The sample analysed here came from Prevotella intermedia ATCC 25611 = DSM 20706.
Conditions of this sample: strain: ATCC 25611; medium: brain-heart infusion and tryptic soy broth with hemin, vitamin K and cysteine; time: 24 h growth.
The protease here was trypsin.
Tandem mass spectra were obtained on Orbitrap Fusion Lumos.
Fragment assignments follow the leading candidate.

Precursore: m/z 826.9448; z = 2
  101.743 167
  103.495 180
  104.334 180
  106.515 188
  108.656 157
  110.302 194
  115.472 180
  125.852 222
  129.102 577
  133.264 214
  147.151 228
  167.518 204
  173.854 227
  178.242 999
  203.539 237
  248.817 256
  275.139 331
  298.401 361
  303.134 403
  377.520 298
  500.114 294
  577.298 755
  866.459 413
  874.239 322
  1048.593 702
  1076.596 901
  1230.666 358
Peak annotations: 577.298: y5+ | 303.134: b2+ | 866.459: b6+ | 1076.596: b8+ | 1230.666: b10+ | 129.102: y1-H2O+ | 275.139: a2+ | 1048.593: a8+
Best match: [Delta:H(2)C(2)]-FEFLRFPLPGFEK 0.35 / other 0.65
Observed mass: 1651.875 Da